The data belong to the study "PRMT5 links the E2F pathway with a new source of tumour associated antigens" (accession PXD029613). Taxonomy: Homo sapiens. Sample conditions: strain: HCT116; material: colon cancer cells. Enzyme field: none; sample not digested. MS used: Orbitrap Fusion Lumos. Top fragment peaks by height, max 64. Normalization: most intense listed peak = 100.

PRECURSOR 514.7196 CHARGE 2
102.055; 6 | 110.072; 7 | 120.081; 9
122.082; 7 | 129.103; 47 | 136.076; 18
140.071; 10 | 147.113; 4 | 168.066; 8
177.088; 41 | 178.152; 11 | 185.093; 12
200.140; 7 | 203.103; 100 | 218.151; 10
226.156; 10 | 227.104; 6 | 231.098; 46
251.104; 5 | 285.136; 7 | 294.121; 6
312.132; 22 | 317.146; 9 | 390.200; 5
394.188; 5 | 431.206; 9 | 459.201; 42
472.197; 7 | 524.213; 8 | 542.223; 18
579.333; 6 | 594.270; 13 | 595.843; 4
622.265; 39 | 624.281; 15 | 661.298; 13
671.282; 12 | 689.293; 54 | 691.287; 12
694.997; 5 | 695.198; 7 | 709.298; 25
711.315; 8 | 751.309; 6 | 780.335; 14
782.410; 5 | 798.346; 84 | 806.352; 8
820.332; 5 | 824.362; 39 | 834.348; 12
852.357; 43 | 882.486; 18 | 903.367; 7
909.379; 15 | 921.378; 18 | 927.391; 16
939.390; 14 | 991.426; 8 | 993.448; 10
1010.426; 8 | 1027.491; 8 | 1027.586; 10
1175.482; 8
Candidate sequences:
- TESSHFYSA | 99%
Modifications: none
Mass error: -0.0 ppm
Matched intensity: 64%
Taxon: Homo sapiens
Precursor neutral mass: 1027.425 Da
Annotation: 177.088 y2, 624.281 y5, 711.315 y6, 798.346 y7, 927.391 y8, 231.098 b2, 542.223 b5, 689.293 b6, 852.357 b7, 939.390 b8, 780.335 y7-H2O, 909.379 y8-H2O, 524.213 b5-H2O, 671.282 b6-H2O, 834.348 b7-H2O, 921.378 b8-H2O, 203.103 a2, 661.298 a6, 824.362 a7, 251.104 int YS, 285.136 int HF, 294.121 int SSH-H2O, 312.132 int SSH, 459.201 int SSHF, 102.055 E immonium, 110.072 H immonium, 120.081 F immonium, 136.076 Y immonium